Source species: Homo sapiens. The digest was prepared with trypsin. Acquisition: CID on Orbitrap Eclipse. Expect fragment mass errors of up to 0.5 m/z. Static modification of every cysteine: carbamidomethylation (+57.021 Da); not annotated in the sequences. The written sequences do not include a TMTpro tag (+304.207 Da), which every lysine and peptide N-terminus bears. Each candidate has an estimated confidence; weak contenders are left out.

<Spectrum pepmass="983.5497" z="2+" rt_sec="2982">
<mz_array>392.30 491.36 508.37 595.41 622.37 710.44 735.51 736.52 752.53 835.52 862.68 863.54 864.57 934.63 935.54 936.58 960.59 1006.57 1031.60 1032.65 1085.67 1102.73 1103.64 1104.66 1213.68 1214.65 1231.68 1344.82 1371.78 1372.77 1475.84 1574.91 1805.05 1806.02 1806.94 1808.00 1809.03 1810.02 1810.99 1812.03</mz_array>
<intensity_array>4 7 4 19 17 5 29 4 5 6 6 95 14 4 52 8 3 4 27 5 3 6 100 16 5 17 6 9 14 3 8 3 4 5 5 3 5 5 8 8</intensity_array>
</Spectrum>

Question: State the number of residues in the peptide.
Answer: Residue count: 13.

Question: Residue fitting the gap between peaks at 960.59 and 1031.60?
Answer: The gap equals 71.01 and corresponds to alanine (A), which has a residue mass of 71.04.

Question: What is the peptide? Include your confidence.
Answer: SVMLQPAPQDSGK
Posterior probability: 99%

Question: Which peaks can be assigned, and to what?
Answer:
ion	m/z
y8	1103.64
b5	863.54
y6	935.54
b4	735.51
b7	1031.60
y3	595.41
y9-NH3	1214.65
b3	622.37
y8 13C	1104.66
b10	1371.78
b5 13C	864.57
y10	1344.82
y11	1475.84
y6 13C	936.58
a5	835.52
y9	1231.68
y4	710.44
y9-H2O	1213.68
b7 13C	1032.65
y7	1006.57
b1	392.30
y2	508.37
b4 13C	736.52
b10 13C	1372.77
b6	960.59
y12	1574.91
y8-H2O	1085.67

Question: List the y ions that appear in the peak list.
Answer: y2, y3, y4, y6, y7, y8, y9, y10, y11 and y12.